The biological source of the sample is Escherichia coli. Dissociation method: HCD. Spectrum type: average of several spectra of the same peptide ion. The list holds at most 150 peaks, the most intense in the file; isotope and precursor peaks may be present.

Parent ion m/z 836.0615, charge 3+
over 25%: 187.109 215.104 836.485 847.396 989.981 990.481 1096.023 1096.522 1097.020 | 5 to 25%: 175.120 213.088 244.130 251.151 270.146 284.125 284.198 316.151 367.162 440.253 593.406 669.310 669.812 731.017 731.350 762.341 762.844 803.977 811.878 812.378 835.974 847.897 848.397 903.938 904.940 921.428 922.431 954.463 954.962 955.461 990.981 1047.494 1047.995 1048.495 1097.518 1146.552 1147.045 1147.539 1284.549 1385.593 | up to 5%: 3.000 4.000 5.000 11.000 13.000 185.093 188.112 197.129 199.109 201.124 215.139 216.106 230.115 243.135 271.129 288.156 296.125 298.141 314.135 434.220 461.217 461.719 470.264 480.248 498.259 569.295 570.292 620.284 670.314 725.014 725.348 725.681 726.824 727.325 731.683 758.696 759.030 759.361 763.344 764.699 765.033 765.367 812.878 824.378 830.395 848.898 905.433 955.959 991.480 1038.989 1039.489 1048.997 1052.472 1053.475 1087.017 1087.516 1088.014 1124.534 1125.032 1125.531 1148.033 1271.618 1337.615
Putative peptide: DVTPDATLAVADREMPGFGEQMR
Confidence in the match: secure
Modifications: none
Backbone bonds with an ion: 17 of 22
Protein: Molybdopterin adenylyltransferase (mog, P0AF03)
Residues: 82-104
Peak assignments: 175.120 y(1)+ | 185.093 internal PD-CO | 187.109 a(2)+ | 188.112 a(2)+ isotope | 197.129 internal TL-H2O | 199.109 internal TP | 201.124 internal VT | 213.088 internal PD | 215.104 b(2)+ | 215.139 internal TL | 216.106 b(2)+ isotope | 284.125 internal PDA | 284.198 internal LAV | 288.156 a(3)+ | 296.125 internal TPD-H2O | 298.141 b(3)-H2O+ | 314.135 internal TPD | 316.151 b(3)+ | 434.220 y(3)+ | 461.217 y(8)++ | 461.719 y(8)++ isotope | 498.259 internal PDATL | 569.295 internal PDATLA | 620.284 y(5)+ | 669.310 y(11)++ | 669.812 y(11)++ isotope | 670.314 y(11)++ 2nd isotope | 726.824 y(12)++ | 727.325 y(12)++ isotope | 731.017 y(20)+++ | 731.350 y(20)+++ isotope | 731.683 y(20)+++ 2nd isotope | 762.341 y(13)++ | 762.844 y(13)++ isotope | 763.344 y(13)++ 2nd isotope | 764.699 y(21)+++ | 765.033 y(21)+++ isotope | 765.367 y(21)+++ 2nd isotope | 811.878 y(14)++ | 812.378 y(14)++ isotope | 812.878 y(14)++ 2nd isotope | 824.378 y(7)+ | 830.395 parent-NH3+++ | 847.396 y(15)++ | 847.897 y(15)++ isotope | 848.397 y(15)++ 2nd isotope | 848.898 y(15)++ 3rd isotope | 903.938 y(16)++ | 921.428 y(8)+ | 922.431 y(8)+ isotope | 954.463 y(17)++ | 954.962 y(17)++ isotope | 955.461 y(17)++ 2nd isotope | 955.959 y(17)++ 3rd isotope | 989.981 y(18)++ | 990.481 y(18)++ isotope | 990.981 y(18)++ 2nd isotope | 991.480 y(18)++ 3rd isotope | 1038.989 y(19)-NH3++ | 1039.489 y(19)-NH3++ isotope | 1047.494 y(19)++ | 1047.995 y(19)++ isotope | 1048.495 y(19)++ 2nd isotope | 1048.997 y(19)++ 3rd isotope | 1052.472 y(9)+ | 1053.475 y(9)+ isotope | 1087.017 y(20)-H2O++ | 1087.516 y(20)-NH3++ | 1088.014 y(20)-NH3++ isotope | 1096.023 y(20)++ | 1096.522 y(20)++ isotope | 1097.020 y(20)++ 2nd isotope | 1097.518 y(20)++ 3rd isotope | 1146.552 y(21)++ | 1147.045 y(21)++ isotope | 1147.539 y(21)++ 2nd isotope | 1148.033 y(21)++ 3rd isotope | 1337.615 y(11)+